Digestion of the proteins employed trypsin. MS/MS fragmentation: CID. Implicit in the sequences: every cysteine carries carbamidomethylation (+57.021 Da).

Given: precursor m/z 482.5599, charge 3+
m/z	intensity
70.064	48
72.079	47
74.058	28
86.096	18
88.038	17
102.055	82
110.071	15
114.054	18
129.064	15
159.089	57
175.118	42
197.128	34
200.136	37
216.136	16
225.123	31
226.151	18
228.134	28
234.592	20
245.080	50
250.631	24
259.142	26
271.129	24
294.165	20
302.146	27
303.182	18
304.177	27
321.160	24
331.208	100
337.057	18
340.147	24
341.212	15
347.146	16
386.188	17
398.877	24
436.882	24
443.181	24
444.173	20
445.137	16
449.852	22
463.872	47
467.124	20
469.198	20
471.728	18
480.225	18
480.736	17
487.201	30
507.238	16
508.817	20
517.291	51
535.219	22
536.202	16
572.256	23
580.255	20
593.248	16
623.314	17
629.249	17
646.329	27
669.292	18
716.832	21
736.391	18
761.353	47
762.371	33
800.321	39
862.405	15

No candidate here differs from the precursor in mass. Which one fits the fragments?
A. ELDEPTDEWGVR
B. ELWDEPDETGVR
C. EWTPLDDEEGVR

The peptide is ELDEPTDEWGVR (A). Matched b and y ions: 9 for A, 2 for B and 2 for C.

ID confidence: 99%
Peak labels: 70.06 [immonium P]; 72.08 [immonium V]; 86.10 [immonium L/I]; 88.04 [immonium D]; 102.06 [a1]; 159.09 [immonium W]; 175.12 [y1]; 225.12 [b2-H2O]; 250.63 [y4-NH3++]; 259.14 [y4++]; 331.21 [y3]; 340.15 [b3-H2O]; 469.20 [b4-H2O]; 480.23 [y8++]; 487.20 [b4]; 517.29 [y4]; 593.25 [y10-H2O++]; 629.25 [internal PTDEW]; 646.33 [y5]; 761.35 [y6]; 800.32 [b7]; 862.41 [y7]